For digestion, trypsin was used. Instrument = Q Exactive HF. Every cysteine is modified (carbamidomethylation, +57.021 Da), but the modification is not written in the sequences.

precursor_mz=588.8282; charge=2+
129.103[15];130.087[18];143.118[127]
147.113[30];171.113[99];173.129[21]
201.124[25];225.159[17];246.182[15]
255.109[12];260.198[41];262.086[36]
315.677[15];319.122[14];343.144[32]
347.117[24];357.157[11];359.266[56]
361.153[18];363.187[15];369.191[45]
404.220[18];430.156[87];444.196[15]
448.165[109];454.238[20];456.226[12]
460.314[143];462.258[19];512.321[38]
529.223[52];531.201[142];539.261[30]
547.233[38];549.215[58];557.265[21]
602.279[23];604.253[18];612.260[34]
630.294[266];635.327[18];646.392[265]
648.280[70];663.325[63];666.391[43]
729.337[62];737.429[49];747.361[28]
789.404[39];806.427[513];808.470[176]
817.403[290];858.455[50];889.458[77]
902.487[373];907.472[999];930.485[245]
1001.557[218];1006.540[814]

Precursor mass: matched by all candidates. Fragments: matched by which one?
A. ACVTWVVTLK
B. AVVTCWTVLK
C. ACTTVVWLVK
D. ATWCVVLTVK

Option B, AVVTCWTVLK.

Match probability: 99%
Ion assignments: 907.472 [y7] | 1006.540 [y8] | 806.427 [y6] | 646.392 [y5] | 460.314 [y4] | 143.118 [a2] | 448.165 [TCW internal] | 171.113 [b2] | 430.156 [TCW-H2O internal] | 889.458 [y7-H2O] | 549.215 [TCWT internal] | 359.266 [y3] | 260.198 [y2] | 789.404 [y6-NH3] | 547.233 [VTCW internal] | 262.086 [TC internal] | 343.144 [VTC-H2O internal] | 147.113 [y1] | 201.124 [VT internal] | 347.117 [CW internal] | 173.129 [VT-CO internal] | 454.238 [y7^2] | 361.153 [VTC internal] | 130.087 [y1-NH3] | 129.103 [y1-H2O] | 319.122 [CW-CO internal]
Further peaks fit a co-eluting peptide: KGVNLPGAAVDLPAVSEK (3+, m/z 589.00): 363.187 [y3] | 462.258 [y4] | 512.321 [b5] | 666.391 [b7] | 737.429 [b8] | 808.470 [b9] | 858.455 [y8]